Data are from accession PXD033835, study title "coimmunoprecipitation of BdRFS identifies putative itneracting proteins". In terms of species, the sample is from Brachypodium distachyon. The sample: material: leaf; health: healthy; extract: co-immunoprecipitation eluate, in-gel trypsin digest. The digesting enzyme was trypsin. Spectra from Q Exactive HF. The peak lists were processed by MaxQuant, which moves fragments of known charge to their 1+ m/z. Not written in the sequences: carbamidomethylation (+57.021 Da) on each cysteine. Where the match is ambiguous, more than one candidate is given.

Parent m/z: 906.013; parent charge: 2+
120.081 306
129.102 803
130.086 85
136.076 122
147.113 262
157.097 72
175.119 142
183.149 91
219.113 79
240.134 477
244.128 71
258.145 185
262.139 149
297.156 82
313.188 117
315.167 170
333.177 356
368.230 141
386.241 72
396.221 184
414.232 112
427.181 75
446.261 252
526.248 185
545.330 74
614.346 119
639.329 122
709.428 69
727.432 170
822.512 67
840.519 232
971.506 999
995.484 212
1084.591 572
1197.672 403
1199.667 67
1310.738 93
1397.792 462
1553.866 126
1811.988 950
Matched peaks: y_1 = 147.113 | y_2 = 262.139 | y_3 = 333.177 | y_4 = 446.261 | y_5 = 545.330 | y_9 = 971.506 | y_10 = 1084.591 | y_11 = 1197.672 | y_12 = 1310.738 | y_13 = 1397.792 | y_15 = 1553.866 | b_2 = 258.145 | b_3 = 315.167 | b_4 = 414.232 | b_6 = 614.346 | b_7 = 727.432 | b_8 = 840.519 | y_1-H2O = 129.102 | y_1-NH3 = 130.086 | y_2-H2O = 244.128 | b_2-H2O = 240.134 | b_3-H2O = 297.156 | b_4-H2O = 396.221 | b_7-H2O = 709.428 | b_8-H2O = 822.512 | a_4 = 386.241 | internal GV = 157.097 | internal PS(fo)DV = 427.181 | internal PS(fo)DVV = 526.248
First choice: EKGVSLLLPS(fo)DVVIADK
How sure: high, 85%
Modifications: formylation on S10
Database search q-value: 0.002
Source protein: Phosphoglycerate kinase (LOC100831948, I1HI25)
Residues: 333-349
Measured neutral mass: 1810.011 Da